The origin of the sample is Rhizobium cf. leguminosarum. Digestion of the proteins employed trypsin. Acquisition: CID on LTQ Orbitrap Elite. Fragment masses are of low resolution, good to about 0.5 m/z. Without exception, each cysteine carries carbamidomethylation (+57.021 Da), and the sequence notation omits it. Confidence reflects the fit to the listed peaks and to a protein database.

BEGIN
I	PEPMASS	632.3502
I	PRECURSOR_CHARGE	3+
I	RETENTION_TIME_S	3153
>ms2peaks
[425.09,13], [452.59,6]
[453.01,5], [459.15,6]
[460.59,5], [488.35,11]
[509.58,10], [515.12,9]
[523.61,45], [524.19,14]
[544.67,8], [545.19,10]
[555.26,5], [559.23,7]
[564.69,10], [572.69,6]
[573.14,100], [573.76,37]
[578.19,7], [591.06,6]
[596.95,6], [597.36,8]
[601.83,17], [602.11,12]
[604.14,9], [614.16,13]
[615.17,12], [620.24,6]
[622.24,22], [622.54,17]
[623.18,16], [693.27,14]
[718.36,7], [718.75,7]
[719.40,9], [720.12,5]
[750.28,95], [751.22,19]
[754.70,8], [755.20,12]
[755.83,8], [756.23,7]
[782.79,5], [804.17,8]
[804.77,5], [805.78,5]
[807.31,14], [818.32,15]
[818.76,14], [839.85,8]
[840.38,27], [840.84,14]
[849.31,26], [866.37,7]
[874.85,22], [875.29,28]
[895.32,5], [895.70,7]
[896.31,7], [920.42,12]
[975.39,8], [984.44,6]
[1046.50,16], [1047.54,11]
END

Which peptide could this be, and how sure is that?
VIHTINEPAAVGAYQALK (confidence 99%)

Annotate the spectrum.
| m/z | ion |
|---|---|
| 425.09 | y8++ |
| 459.15 | y4 |
| 460.59 | y9++ |
| 488.35 | b9++ |
| 523.61 | b10++ |
| 545.19 | y11++ |
| 573.14 | b11++ |
| 601.83 | b12++ |
| 622.24 | y5 |
| 693.27 | y6 |
| 718.75 | b14++ |
| 750.28 | y7 |
| 751.22 | y7 isotope |
| 782.79 | b15++ |
| 807.31 | b7 |
| 818.32 | b16++ |
| 849.31 | y8 |
| 874.85 | b17++ |
| 920.42 | y9 |
| 975.39 | b9 |
| 1046.50 | b10 |
| 1047.54 | b10 isotope |

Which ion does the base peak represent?
The signal at m/z 573.14 corresponds to b11++, namely the first 11 residues (VIHTINEPAAV), charge 2+.

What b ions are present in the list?
b7, b9, b10, b11, b12, b14, b15, b16 and b17.

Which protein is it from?
Sugar ABC transporter substrate-binding protein (HFO42_32505, A0AAJ1EHE3, Rhizobium leguminosarum), residues 227 to 244 (shared; other genes: 14).